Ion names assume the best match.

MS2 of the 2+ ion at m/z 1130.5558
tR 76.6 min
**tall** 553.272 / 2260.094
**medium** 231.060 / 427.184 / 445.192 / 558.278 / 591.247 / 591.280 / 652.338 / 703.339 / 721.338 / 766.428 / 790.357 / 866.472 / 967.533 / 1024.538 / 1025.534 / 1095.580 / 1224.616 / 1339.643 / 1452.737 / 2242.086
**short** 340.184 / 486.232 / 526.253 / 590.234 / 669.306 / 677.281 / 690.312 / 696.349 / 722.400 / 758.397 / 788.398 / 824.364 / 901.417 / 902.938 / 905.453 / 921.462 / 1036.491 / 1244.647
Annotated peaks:
y4 553.272
y5 +V 652.338
y7 +TI 866.472
y8 +T 967.533
y9 +G 1024.538
y10 +A 1095.580
y11 +E 1224.616
y12 +D 1339.643
y13 +I 1452.737
b5 558.278
b6 +Y 721.338
b8 +SI 921.462
b9 +D 1036.491
b6-H2O 703.339
b7-H2O 790.357
p 2260.094
internal DD 231.060
internal DDLT 445.192
y9 M+1 1025.534
Peptide call: IDDLTYSIDEAGTTIVNTYR (highly likely); alternatively IDDTLYSIDEAGTTIVNTYR (less likely)
Modified residues: none; Elemental formula: C98H154N24O37; Monoisotopic mass: 2259.0907 Da; Precursor error: +2.8 ppm; Bond coverage: 11 of 19; Measured neutral mass: 2259.097 Da

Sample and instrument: The sample was taken from Flavobacterium johnsoniae. Conditions of this sample: medium: CYE medium. The peptides come from proteins digested with trypsin. MS/MS acquired on timsTOF Pro.